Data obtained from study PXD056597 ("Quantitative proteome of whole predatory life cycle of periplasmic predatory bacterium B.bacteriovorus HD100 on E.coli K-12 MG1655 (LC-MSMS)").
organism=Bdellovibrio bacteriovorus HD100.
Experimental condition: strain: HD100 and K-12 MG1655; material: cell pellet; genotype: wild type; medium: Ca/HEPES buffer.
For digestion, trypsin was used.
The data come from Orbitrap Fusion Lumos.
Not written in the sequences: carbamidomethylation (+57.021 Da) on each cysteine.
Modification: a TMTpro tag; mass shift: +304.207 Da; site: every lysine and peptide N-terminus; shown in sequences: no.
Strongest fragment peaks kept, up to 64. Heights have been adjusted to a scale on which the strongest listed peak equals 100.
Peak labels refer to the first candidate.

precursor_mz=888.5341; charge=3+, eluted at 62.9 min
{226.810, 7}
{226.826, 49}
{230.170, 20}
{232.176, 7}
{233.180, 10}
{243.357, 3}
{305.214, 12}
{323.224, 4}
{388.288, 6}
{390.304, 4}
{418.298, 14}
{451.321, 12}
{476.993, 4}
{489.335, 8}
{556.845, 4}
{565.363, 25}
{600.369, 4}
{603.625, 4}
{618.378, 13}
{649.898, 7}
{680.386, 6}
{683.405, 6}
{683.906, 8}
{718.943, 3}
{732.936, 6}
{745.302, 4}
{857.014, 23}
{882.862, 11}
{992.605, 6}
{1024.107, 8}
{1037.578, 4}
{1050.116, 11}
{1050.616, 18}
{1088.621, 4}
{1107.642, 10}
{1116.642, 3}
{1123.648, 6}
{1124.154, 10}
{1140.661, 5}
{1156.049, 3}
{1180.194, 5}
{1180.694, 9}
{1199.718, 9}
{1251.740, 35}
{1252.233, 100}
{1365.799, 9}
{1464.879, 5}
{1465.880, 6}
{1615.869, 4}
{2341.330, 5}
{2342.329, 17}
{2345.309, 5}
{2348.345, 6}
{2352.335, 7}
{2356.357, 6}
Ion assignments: y1 451.321; y2 565.363; y3 680.386; y4^2 556.845; y5 1199.718; y5^2 600.369; y6^2 649.898; y11^2 1123.648; b1 418.298; b2 489.335; b3 618.378; b6 1365.799; b6^2 683.405; b7 1464.879; b7^2 732.936; b9^2 992.605; b10^2 1050.116; a1 390.304; p-NH3^3 882.862; tag ion 305.214; b6^2 M+1 683.906; b10^2 M+1 1050.616; y11^2 M+1 1124.154; b7 M+1 1465.880
First choice: LAEKWEVSKDNK (confident)
Monoisotopic mass: 2662.5800 Da
Intensity explained: 37%
Bonds covered: 9 of 11
From protein: ABC-type Dipeptide transport protein, periplasmic (dppA, Q6MQU9)
Residues: 80-91
Organism: Bdellovibrio bacteriovorus
Order taken from the database: K4-E6